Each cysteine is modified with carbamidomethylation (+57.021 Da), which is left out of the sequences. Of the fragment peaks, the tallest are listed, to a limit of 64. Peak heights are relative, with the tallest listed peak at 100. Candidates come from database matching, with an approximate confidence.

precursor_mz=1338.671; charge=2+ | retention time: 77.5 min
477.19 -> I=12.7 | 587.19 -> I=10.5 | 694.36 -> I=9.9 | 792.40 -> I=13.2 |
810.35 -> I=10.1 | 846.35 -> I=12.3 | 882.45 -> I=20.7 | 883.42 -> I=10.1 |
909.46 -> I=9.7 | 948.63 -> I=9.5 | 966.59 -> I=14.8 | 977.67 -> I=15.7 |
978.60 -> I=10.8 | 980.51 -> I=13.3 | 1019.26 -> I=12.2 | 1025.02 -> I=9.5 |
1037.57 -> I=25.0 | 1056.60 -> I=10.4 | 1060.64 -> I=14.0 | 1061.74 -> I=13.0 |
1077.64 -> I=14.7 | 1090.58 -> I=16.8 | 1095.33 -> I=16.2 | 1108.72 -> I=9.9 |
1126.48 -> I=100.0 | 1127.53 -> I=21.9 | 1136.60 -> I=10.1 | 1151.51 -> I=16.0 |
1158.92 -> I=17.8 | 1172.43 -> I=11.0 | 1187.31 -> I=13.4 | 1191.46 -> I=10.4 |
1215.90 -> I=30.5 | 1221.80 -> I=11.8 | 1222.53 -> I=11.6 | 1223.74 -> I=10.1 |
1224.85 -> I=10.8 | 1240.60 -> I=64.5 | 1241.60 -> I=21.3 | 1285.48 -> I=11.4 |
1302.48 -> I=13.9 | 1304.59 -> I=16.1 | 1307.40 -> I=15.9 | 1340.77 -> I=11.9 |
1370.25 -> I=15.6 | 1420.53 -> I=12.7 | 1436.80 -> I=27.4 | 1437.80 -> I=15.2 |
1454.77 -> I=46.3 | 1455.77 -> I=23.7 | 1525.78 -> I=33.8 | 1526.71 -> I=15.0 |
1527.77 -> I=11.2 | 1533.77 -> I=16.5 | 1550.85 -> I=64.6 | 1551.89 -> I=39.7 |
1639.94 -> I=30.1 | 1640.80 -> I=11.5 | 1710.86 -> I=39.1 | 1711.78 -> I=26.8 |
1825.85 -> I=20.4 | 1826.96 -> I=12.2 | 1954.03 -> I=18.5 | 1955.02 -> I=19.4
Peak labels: 694.36 y6, 882.45 y8 +ST, 1126.48 y10 +PF, 1240.60 y11 +N, 1454.77 y13 +DV, 1525.78 y14 +A, 1639.94 y15 +N, 1710.86 y16 +A, 1825.85 y17 +D, 1954.03 y18 +K, 977.67 y18++, 1108.72 y20++ +FD, 1215.90 y22++ +LT, 966.59 b8, 1037.57 b9 +A, 1151.51 b10 +N, 1222.53 b11 +A, 1436.80 b13 +DV, 1550.85 b14 +N, 948.63 b8-H2O, 1533.77 b14-NH3, 883.42 y8 13C, 1127.53 y10 13C, 1241.60 y11 13C, 1437.80 b13 13C, 1455.77 y13 13C, 1526.71 y14 13C, 1551.89 b14 13C, 1640.80 y15 13C, 1711.78 y16 13C, 1826.96 y17 13C, 1955.02 y18 13C
ID: FVLTFDKDANADVNPFSTTEFVAK
Estimated probability: 0.99
Modifications: none
Chemical formula: C123H182N28O39
Calculated monoisotopic mass: 2675.3119 Da
Explained intensity: 68%

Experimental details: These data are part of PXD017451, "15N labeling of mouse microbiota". Experimental condition: organism: Mus musculus gut microbiota; material: stool; treatment: 15N-labelled diet; mixture: labelled sample plus unlabelled day 0 reference. Proteins were proteolysed with trypsin. The fragmentation method was CID, and the measurements were made on LTQ Orbitrap Elite. Fragment masses are of low resolution, good to about 0.5 m/z.